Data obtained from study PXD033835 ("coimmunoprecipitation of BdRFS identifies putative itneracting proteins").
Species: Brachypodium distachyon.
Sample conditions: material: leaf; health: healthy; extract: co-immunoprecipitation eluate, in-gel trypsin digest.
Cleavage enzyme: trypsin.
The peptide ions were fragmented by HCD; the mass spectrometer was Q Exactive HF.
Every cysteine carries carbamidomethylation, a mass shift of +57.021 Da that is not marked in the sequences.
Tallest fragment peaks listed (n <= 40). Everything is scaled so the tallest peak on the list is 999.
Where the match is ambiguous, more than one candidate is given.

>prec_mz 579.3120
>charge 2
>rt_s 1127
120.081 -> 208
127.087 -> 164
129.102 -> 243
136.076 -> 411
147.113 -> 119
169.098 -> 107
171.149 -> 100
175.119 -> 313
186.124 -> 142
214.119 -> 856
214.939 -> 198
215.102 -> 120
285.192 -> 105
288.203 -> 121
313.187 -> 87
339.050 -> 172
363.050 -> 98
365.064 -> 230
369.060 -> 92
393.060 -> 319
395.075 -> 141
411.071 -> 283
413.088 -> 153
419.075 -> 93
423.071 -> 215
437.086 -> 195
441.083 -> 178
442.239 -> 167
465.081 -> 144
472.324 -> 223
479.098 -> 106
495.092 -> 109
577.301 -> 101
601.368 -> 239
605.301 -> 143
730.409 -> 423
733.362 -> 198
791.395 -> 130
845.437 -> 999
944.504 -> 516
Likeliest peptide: GGVVDEEALLR - 0.99
Precursor error: +0.6 ppm
Cleavages seen: 7 of 10
Neutral mass: 1156.609 Da
Annotated peaks: y7+ at 845.437; b3+ at 214.119; y8+ at 944.504; y6+ at 730.409; y1+ at 175.119; y5+ at 601.368; y4+ at 472.324; a3+ at 186.124; y2+ at 288.203; int(VD) at 215.102; a4+ at 285.192; b4+ at 313.187